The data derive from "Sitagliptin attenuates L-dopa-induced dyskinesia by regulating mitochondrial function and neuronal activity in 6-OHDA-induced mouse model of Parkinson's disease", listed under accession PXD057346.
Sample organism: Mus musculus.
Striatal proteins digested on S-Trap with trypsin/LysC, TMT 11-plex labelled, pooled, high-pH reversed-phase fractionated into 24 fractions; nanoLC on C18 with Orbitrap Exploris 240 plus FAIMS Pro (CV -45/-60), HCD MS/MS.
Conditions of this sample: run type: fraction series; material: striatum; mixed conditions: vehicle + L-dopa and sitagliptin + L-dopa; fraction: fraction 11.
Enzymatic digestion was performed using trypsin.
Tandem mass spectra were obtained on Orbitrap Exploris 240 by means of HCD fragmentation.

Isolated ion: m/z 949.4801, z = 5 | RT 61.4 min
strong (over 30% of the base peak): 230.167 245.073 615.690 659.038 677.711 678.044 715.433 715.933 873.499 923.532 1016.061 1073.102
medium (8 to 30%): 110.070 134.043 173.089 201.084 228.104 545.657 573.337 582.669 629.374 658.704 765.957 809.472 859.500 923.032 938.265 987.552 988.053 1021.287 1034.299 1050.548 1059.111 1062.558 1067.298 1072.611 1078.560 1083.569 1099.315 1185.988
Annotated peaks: y1 +D (134.043), b6++ (715.433), b7++ +T (765.957), b8++ +S (809.472), b9++ +Q (873.499), b9+++ (582.669), b10++ +V (923.032), b10+++ (615.690), b11++ +E (987.552), b11+++ (658.704), b12++ +G (1016.061), b12+++ (677.711), b13++ +I (1072.611), y2-H2O (245.073), int TA (173.089), int AE (201.084), int PSSK(+229.16) (629.374), immonium H (110.070), whole tag (230.167), b11+++ 13C (659.038), b12+++ 13C (678.044), b6++ 13C (715.933), b11++ 13C (988.053)
Proposed peptide: (+229.16)-K(+229.16)K(+229.16)PC(+57.02)LDTSQVEGIPSSK(+229.16)PTLLANGDHGM(+15.99)EGNNTAED (probable, 90%)
Modifications: a TMT 6/10/11-plex tag on the N-terminus, a TMT 6/10/11-plex tag on K1, a TMT 6/10/11-plex tag on K2, carbamidomethylation on C4, a TMT 6/10/11-plex tag on K17 and oxidation on M28
Elemental formula: C189[13C]16H336N50[15N]4O69S2
Matched intensity: 70%
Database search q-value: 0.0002
From protein: Microtubule-associated protein 4 (Map4, Q78TF3)
Organism: Mus musculus
Neutral mass: 4742.364 Da
Residues the ladder does not order: K1-D6, P14-E35